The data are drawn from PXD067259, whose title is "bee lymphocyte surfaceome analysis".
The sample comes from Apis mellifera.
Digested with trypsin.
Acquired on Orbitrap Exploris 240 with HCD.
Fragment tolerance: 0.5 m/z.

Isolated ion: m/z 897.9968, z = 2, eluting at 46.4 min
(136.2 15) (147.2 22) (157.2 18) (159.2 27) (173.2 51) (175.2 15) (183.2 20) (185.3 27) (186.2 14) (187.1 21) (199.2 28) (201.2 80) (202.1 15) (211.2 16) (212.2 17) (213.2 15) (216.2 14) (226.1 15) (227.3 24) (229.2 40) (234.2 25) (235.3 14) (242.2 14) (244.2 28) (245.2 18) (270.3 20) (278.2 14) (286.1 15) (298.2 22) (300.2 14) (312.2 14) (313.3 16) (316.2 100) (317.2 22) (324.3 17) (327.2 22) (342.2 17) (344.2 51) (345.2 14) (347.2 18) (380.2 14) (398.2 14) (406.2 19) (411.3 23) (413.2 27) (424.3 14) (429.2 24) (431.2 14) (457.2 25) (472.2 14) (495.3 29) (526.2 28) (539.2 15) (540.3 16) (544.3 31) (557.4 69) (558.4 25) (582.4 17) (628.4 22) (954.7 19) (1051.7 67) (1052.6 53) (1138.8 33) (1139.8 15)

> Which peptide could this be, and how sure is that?
SLDLDISPPQTAPLLSK (0.99)

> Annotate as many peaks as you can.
[(147.2, "y1"), (173.2, "a2"), (183.2, "b2-H2O"), (201.2, "b2"), (216.2, "y2-H2O"), (234.2, "y2"), (298.2, "b3-H2O"), (316.2, "b3"), (347.2, "y3"), (411.3, "b4-H2O"), (429.2, "b4"), (526.2, "b5-H2O"), (544.3, "b5"), (557.4, "y5"), (558.4, "y5 iso1"), (628.4, "y6"), (954.7, "y9"), (1051.7, "y10"), (1052.6, "y10 iso1"), (1138.8, "y11"), (1139.8, "y11 iso1")]

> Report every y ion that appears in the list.
y1, y2, y3, y5, y6, y9, y10 and y11.

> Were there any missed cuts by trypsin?
No site was missed.